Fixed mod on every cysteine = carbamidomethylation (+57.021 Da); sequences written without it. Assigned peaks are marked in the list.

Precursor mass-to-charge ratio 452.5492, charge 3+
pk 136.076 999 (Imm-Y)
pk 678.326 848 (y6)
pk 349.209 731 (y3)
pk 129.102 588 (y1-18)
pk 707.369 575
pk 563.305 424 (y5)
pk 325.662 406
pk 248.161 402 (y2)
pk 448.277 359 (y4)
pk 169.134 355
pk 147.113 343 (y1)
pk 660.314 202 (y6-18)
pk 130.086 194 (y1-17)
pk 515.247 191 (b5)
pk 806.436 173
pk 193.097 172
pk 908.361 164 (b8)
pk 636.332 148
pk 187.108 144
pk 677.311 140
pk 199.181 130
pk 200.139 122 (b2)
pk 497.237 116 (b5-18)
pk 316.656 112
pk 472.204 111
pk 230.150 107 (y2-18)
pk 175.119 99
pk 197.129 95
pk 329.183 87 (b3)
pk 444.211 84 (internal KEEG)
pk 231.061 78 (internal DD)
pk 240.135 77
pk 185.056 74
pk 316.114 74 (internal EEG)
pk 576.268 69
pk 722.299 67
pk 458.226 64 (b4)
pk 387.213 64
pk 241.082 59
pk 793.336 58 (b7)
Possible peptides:
1. AKEEGYDDVTTK - 99%
Molecular formula: C57H90N14O24
Theoretical neutral mass: 1354.6252 Da
Intensity explained: 67%
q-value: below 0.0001
Protein: Lipocalin/cytosolic fatty-acid binding domain-containing protein (KIW84_040232, A0A9D4X6Z1)
Organism: Pisum sativum
Neutral mass: 1354.626 Da
Order taken from the database: A1-K2

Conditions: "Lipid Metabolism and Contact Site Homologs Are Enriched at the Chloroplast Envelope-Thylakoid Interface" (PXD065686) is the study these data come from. The biological source of the sample is Lathyrus oleraceus. The sample: material: chloroplast membrane fraction; extract: sucrose gradient membrane fraction, in-gel tryptic digest. Digested with trypsin. Acquired on Orbitrap Eclipse.